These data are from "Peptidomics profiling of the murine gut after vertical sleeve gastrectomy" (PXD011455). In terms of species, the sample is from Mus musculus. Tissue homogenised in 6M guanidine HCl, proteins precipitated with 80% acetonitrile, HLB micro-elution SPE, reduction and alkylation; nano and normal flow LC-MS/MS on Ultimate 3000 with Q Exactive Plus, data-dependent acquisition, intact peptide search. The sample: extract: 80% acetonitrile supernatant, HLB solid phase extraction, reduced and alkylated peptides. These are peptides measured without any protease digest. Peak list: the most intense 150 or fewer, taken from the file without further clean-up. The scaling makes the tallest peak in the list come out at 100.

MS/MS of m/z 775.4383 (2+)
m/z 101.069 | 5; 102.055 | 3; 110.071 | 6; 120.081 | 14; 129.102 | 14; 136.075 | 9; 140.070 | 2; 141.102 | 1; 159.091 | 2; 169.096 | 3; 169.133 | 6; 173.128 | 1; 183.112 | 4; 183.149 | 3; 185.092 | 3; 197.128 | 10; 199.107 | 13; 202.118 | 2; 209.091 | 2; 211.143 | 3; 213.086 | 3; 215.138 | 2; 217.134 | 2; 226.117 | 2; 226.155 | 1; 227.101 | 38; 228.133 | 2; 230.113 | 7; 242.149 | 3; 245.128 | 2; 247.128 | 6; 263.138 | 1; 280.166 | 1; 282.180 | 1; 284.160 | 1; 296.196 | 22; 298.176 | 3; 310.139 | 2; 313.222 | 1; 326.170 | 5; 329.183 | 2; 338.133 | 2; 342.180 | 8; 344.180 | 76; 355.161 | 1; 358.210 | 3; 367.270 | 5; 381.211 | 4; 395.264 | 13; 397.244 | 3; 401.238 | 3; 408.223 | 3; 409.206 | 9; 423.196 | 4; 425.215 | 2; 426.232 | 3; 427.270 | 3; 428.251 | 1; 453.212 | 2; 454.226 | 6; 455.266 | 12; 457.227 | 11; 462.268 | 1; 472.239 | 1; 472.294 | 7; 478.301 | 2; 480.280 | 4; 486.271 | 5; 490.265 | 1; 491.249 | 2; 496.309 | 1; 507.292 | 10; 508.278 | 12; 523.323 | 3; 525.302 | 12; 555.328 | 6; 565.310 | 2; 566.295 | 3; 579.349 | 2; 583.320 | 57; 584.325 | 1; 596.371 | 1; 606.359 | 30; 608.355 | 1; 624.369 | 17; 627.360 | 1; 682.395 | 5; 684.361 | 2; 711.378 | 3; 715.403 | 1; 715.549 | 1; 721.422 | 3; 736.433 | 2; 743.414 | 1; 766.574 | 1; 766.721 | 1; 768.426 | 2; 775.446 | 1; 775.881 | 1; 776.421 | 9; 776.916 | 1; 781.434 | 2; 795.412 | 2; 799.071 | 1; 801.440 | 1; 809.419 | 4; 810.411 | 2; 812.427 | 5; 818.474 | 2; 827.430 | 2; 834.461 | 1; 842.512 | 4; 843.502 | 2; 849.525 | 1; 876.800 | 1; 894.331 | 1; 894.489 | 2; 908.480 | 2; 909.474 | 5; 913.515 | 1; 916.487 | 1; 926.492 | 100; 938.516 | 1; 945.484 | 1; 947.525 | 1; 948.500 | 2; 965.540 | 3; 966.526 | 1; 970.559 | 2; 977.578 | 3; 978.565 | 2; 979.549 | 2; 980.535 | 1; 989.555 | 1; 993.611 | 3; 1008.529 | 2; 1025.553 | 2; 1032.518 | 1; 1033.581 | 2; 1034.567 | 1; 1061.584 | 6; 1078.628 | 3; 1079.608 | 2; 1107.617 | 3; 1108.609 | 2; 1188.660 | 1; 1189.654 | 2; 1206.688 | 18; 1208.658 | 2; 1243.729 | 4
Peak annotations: {"247.128": "y2 +EV", "344.180": "y3 +P", "472.239": "y4 +Q", "926.492": "y8", "230.113": "b2 +QT", "426.232": "b4 +PV", "525.302": "b5 +V", "624.369": "b6 +V", "721.422": "b7 +P", "818.474": "b8 +P", "965.540": "b9 +F", "1078.628": "b10 +L", "1206.688": "b11 +Q", "326.170": "y3-H2O", "454.226": "y4-H2O", "908.480": "y8-H2O", "909.474": "y8-NH3", "1008.529": "y9-NH3", "213.086": "b2-NH3", "310.139": "b3-NH3", "408.223": "b4-H2O", "409.206": "b4-NH3", "507.292": "b5-H2O", "508.278": "b5-NH3", "606.359": "b6-H2O", "801.440": "b8-NH3", "947.525": "b9-H2O", "1189.654": "b11-NH3", "101.069": "a1", "202.118": "a2", "596.371": "a6", "169.133": "int. PV-CO", "197.128": "int. PV", "199.107": "int. TP", "209.091": "int. PE-H2O", "217.134": "int. PF-CO", "226.117": "int. QP", "227.101": "int. PE", "242.149": "int. LQ", "245.128": "int. PF", "280.166": "int. TPV-H2O", "296.196": "int. PVV", "298.176": "int. TPV", "342.180": "int. PPF", "355.161": "int. QPE", "358.210": "int. PFL", "395.264": "int. PVVV", "397.244": "int. TPVV", "455.266": "int. PPFL", "486.271": "int. PFLQ", "583.320": "int. PPFLQ", "102.055": "immonium E", "120.081": "immonium F", "584.325": "int. PPFLQ isotope"}
Rank 1: QTPVVVPPFLQPEV
Confidence: high
PTMs: none | Formula: C74H116N16O20 | Theoretical neutral mass: 1548.8552 Da | Error: +4.4 ppm | Intensity explained: 70% | Cleavages seen: 10 of 13 | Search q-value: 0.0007 | From protein: Beta-casein (CSN2, P02666) | Location: 94-107 | Protein's organism: Bos taurus | Order taken from the database: Q1-T2, P3-V4, E13-V14